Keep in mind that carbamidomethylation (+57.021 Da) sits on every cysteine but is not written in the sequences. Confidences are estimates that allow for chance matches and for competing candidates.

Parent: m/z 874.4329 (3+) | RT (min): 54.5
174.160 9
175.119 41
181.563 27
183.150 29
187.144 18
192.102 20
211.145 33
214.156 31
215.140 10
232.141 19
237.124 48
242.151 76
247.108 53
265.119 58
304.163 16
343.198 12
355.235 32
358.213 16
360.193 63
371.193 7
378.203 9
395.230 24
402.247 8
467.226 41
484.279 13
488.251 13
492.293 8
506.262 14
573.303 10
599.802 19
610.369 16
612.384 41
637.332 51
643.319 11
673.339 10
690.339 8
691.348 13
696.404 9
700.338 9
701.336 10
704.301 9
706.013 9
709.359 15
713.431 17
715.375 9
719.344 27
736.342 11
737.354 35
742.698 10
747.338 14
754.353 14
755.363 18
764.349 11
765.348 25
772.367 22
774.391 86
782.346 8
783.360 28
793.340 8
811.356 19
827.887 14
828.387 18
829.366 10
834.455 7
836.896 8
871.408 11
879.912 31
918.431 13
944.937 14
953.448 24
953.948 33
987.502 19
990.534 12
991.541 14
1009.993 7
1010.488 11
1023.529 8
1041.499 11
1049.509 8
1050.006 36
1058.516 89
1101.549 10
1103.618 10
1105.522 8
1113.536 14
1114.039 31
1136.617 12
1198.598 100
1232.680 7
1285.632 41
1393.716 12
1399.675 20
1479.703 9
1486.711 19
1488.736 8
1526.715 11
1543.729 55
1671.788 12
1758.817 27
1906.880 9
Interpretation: YTIQPLFSQGSNSPNNVHK(ac)YER
Match probability: 99%
PTMs: acetylation on K19; Calculated monoisotopic mass: 2620.2670 Da; Precursor error: +3.8 ppm; Share of listed intensity explained: 67%; Cleavages seen: 19 of 21; Order not shown by the fragments: Y1-T2, N16-V17
Peak labels: 175.119: y1, 183.150: int PL-CO, 187.144: int TI-CO, 211.145: int PL, 214.156: int IQ-CO, 215.140: int TI, 237.124: a2, 242.151: int IQ, 247.108: b2-H2O, 265.119: b2, 304.163: y2, 343.198: int TIQ, 358.213: int PLF, 360.193: b3-H2O, 378.203: b3, 467.226: y3, 488.251: b4-H2O, 506.262: b4, 573.303: int PLFSQ, 599.802: y9++, 637.332: y4, 643.319: y10++, 700.338: y11++, 772.367: y13++, 774.391: y5, 827.887: y14-NH3++, 828.387: y14-NH3++ isotope, 871.408: y15-NH3++, 879.912: y15++, 944.937: y16-NH3++, 953.448: y16++, 953.948: y16++ isotope, 987.502: y7, 1009.993: y17++, 1010.488: y17++ isotope, 1049.509: y18-H2O++, 1050.006: y18-NH3++, 1058.516: y18++, 1101.549: y8, 1113.536: y19-H2O++, 1114.039: y19-NH3++, 1198.598: y9, 1285.632: y10, 1399.675: y11, 1486.711: y12, 1526.715: y13-NH3, 1543.729: y13, 1671.788: y14, 1758.817: y15

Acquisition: Sample source (organism): Saccharomyces cerevisiae. For digestion, trypsin was used. Spectra from Orbitrap Eclipse, fragmentation method HCD.